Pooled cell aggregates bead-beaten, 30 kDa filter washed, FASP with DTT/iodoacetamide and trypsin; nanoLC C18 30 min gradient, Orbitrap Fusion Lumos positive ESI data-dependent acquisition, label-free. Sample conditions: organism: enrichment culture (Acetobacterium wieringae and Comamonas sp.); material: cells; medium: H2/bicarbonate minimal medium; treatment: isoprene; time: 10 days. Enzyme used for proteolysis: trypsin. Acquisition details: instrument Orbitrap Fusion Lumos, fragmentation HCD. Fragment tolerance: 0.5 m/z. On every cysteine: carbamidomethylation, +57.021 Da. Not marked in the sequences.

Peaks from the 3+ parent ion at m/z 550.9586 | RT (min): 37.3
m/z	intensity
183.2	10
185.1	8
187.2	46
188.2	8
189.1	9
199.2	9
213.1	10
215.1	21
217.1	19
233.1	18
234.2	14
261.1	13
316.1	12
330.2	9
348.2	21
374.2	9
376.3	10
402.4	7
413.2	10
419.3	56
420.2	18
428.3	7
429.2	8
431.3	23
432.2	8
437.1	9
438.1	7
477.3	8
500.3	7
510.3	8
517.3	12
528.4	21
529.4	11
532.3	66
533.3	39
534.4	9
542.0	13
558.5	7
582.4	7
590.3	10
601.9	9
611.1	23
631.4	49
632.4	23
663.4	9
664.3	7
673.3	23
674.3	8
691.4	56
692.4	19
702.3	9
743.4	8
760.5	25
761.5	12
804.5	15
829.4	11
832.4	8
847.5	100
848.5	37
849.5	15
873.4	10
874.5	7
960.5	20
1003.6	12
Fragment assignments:
a2 187.2
b2 215.1
y2 234.2
b3 316.1
y3-H2O 330.2
y3 348.2
b4-H2O 413.2
y4 419.3
y4 13C 420.2
b4 431.3
b4 13C 432.2
a5 500.3
b5-H2O 510.3
b5 528.4
y5 532.3
y11²⁺ 611.1
y6 631.4
y6 13C 632.4
a6 663.4
b6-H2O 673.3
b6-H2O 13C 674.3
b6 691.4
b6 13C 692.4
y7 760.5
y7 13C 761.5
b7 804.5
y8 847.5
y8 13C 848.5
b8-H2O 873.4
y9 960.5
Suggested sequence: TLTDPYISEVLANSK
Estimated confidence: very high
Modified residues: none
Chemical formula: C73H119N17O26
Matched intensity: 68%
Cleavages seen: 12 of 14
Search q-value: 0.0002
Precursor neutral mass: 1649.854 Da
Order taken from the database: T1-L2, S14-K15